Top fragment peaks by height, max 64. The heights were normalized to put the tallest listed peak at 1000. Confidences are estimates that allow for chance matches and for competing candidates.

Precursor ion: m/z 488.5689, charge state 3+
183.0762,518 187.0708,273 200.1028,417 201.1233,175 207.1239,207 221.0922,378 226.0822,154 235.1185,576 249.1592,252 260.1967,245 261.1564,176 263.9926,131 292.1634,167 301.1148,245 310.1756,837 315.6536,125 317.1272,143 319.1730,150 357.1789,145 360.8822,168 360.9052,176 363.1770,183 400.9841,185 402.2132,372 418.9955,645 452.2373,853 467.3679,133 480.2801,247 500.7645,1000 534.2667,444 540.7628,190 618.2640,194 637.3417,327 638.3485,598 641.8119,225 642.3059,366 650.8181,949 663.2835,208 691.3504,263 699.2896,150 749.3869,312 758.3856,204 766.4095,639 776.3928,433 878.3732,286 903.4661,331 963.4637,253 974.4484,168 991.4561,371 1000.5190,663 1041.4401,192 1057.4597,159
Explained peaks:
310.1756 y2+
480.2801 y4+
638.3485 y6+
766.4095 y7+
903.4661 y8+
452.2373 y8++
1000.5190 y9+
500.7645 y9++
650.8181 y12++
221.0922 b2+
1041.4401 b10+
292.1634 y2-H2O+
749.3869 y7-NH3+
641.8119 y12-H2O++
642.3059 y12-NH3++
187.0708 int. GE
207.1239 int. PH-CO
235.1185 int. PH
301.1148 int. GEN
363.1770 int. PHQ
First choice: YGENPHQSAGLYK
Confidence: near certain, 99%
Formula: C65H94N18O21
Precursor error: +0.5 ppm
Matched intensity: 54%
Backbone bonds with an ion: 9 of 12
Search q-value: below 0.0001
Protein match: Bifunctional purine biosynthesis protein PurH (purH, Q8KFK6)
Position in protein: 220-232
Species: Chlorobaculum tepidum
Precursor neutral mass: 1462.685 Da

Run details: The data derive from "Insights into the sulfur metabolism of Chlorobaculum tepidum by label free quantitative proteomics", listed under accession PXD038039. The biological material was derived from Chlorobaculum tepidum TLS. Sample conditions: material: whole cell lysate; time: 20 hours post incubation. Digested with trypsin. Frag. method: HCD.